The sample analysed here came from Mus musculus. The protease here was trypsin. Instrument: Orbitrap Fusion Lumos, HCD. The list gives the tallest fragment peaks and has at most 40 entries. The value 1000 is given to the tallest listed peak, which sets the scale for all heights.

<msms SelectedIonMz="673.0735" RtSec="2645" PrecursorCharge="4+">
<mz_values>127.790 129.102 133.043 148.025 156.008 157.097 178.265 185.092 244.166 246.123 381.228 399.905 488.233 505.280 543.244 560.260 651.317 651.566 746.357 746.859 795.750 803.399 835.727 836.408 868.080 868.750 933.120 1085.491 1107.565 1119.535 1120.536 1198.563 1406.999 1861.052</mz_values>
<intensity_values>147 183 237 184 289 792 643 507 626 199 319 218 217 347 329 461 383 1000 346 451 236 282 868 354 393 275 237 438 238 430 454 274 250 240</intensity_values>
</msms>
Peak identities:
| m/z | ion |
|---|---|
| 244.17 | y2 +PK |
| 381.23 | y3 +H |
| 1119.54 | y9 |
| 560.26 | y9^2+ |
| 746.36 | y12^2+ +C(cam)LV |
| 835.73 | y21^3+ |
| 868.08 | y22^3+ +P |
| 651.32 | y22^4+ |
| 185.09 | b2 +SP |
| 1085.49 | b10 |
| 543.24 | b10^2+ |
| 1198.56 | b11 +L |
| 129.10 | y1-H2O |
| 157.10 | a2 |
| 133.04 | C(cam) immonium |
| 651.57 | y22^4+ isotope |
| 746.86 | y12^2+ isotope |
| 1120.54 | y9 isotope |
Likeliest peptide: SPSEARQDVDLC(cam)LVSSC(cam)EFKHPK
Posterior probability: 0.90
Modifications: carbamidomethylation on C12 and carbamidomethylation on C17; Monoisotopic mass: 2688.2636 Da; Mass error: +0.5 ppm; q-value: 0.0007; Species: Mus musculus; Observed mass: 2688.265 Da; Stretches of unproven order: S3-D10, C12-V14, S15-K20, P22-K23